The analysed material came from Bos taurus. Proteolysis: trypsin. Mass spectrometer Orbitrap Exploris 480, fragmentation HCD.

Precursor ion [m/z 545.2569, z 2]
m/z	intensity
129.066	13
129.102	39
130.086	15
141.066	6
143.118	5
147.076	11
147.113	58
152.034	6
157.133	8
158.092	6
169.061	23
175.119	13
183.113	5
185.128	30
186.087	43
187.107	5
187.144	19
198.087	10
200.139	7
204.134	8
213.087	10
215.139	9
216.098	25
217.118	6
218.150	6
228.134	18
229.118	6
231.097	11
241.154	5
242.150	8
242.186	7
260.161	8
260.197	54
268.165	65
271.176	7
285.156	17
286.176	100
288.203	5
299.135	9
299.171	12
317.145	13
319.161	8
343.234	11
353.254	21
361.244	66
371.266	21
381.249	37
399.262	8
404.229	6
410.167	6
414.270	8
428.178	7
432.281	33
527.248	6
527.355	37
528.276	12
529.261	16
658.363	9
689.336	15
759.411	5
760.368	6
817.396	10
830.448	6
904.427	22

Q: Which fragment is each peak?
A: 147.113 y1, 186.087 b2, 129.102 y1-18, 169.061 b2-17, 904.427 y9, 689.336 y6, 130.086 y1-17, 817.396 y8, 200.139 y2-18, 158.092 a2, 760.368 y7, 218.150 y2, 404.229 y3

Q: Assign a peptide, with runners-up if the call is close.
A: GQSGAGNNWAK, 0.99